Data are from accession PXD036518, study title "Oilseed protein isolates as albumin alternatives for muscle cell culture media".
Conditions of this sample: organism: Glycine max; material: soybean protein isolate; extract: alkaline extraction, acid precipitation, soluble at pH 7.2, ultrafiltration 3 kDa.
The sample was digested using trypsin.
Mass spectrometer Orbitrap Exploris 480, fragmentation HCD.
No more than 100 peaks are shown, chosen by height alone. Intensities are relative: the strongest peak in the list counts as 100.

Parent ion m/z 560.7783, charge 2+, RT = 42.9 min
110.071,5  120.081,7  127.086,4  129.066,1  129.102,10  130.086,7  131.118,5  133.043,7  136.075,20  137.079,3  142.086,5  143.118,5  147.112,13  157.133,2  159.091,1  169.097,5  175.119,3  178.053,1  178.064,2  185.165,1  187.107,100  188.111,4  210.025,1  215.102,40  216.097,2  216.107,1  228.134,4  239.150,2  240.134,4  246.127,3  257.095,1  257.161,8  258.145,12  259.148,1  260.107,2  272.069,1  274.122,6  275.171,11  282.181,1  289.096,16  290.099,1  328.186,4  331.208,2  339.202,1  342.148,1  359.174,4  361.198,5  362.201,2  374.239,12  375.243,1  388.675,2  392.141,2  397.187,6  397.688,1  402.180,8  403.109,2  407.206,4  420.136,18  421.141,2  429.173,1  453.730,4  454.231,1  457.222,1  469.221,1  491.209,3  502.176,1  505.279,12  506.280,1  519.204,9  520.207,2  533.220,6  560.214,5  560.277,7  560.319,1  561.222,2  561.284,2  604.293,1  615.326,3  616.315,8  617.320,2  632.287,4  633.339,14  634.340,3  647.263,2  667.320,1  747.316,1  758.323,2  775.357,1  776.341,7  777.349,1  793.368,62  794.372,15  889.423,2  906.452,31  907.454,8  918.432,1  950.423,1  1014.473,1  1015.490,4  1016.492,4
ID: DVIC(cam)QMVQK
How sure: confident, 99%
Also possible: nothing close
Precursor error: +0.4 ppm; Order not fixed by the main ion series: D1-V2
Annotated peaks:
187.107 → a2
793.368 → y6
215.102 → b2
906.452 → y7
420.136 → internal-C(cam)QM
289.096 → internal-C(cam)Q
794.372 → y6 iso1
633.339 → y5
147.112 → y1
505.279 → y4
374.239 → y3
258.145 → y2-NH3
275.171 → y2
129.102 → y1-H2O
519.204 → internal-C(cam)QMV
402.180 → internal-IC(cam)Q
907.454 → y7 iso1
616.315 → y5-NH3
257.161 → y2-H2O
130.086 → y1-NH3
776.341 → y6-NH3
133.043 → imm(C(cam))
397.187 → y6^2
533.220 → internal-IC(cam)QM
274.122 → internal-IC(cam)
453.730 → y7^2
228.134 → internal-VQ
328.186 → b3
359.174 → internal-QMV
188.111 → a2 iso1
634.340 → y5 iso1
246.127 → internal-IC(cam)-CO
260.107 → internal-QM
889.423 → y7-NH3
617.320 → y5-NH3 iso1
421.141 → internal-C(cam)QM iso1
388.675 → y6-NH3^2
520.207 → internal-C(cam)QMV iso1
454.231 → y7^2 iso1
506.280 → y4 iso1
216.107 → b2 iso1
375.243 → y3 iso1
747.316 → b6
259.148 → y2-NH3 iso1
290.099 → internal-C(cam)Q iso1
397.688 → y6^2 iso1
777.349 → y6-NH3 iso1